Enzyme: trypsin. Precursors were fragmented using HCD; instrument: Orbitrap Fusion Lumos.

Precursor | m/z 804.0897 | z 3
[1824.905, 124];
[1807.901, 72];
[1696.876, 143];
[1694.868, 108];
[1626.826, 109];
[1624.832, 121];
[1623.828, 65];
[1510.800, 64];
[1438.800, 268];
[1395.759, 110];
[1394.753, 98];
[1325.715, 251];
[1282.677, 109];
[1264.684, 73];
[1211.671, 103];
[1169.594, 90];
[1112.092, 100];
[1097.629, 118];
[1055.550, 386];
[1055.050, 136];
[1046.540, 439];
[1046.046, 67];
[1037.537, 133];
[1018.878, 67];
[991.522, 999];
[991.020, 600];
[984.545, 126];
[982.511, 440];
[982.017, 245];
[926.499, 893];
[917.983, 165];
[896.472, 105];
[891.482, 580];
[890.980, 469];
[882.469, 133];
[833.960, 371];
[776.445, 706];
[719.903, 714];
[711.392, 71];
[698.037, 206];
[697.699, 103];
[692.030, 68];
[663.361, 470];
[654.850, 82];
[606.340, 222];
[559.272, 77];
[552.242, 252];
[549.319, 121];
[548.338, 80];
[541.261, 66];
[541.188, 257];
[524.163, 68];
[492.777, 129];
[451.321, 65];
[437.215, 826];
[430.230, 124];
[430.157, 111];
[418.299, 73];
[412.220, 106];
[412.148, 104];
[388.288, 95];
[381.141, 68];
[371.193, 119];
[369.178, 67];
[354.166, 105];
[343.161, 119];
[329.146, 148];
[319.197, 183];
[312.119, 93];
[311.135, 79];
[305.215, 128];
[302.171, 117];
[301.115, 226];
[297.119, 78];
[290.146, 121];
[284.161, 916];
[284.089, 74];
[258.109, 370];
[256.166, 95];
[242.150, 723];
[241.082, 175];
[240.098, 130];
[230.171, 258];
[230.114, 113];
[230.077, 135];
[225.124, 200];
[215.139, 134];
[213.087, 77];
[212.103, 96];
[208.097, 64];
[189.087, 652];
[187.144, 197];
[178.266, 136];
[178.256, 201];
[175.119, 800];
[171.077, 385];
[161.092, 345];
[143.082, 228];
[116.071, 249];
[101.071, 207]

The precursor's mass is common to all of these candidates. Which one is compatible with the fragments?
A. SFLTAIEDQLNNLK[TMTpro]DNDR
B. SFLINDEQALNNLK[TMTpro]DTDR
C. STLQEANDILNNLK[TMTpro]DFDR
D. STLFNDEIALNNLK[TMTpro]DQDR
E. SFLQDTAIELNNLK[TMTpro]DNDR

C

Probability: 99%
Fragment matches: 101.071 immonium Q | 161.092 a_2 | 171.077 b_2-18 | 175.119 y_1 | 187.144 internal-TL-28 | 189.087 b_2 | 215.139 internal-TL | 230.077 internal-ND | 230.114 internal-QE-28 | 240.098 internal-QE-18 | 242.150 internal-LQ | 258.109 internal-QE | 284.161 b_3-18 | 290.146 y_2 | 301.115 internal-AND | 302.171 b_3 | 305.215 cleaved tag | 311.135 internal-QEA-18 | 329.146 internal-QEA | 343.161 internal-NDI | 371.193 internal-LQE | 412.220 b_4-18 | 430.157 internal-EAND | 430.230 b_4 | 437.215 y_3 | 492.777 y_5^2+ | 541.261 b_5-18 | 548.338 internal-K[TMTpro]D | 549.319 y_6^2+ | 552.242 y_4 | 559.272 b_5 | 606.340 y_7^2+ | 654.850 y_8-17^2+ | 663.361 y_8^2+ | 711.392 y_9-17^2+ | 719.903 y_9^2+ | 776.445 y_10^2+ | 833.960 y_11^2+ | 882.469 y_12-17^2+ | 890.980 y_12^2+ | 891.482 y_12^2+ iso1 | 917.983 y_13-17^2+ | 926.499 y_13^2+ | 982.017 y_14-18^2+ | 982.511 y_14-17^2+ | 984.545 y_5 | 991.020 y_14^2+ | 991.522 y_14^2+ iso1 | 1046.046 y_15-18^2+ | 1046.540 y_15-17^2+ | 1055.050 y_15^2+ | 1097.629 y_6 | 1211.671 y_7 | 1325.715 y_8 | 1438.800 y_9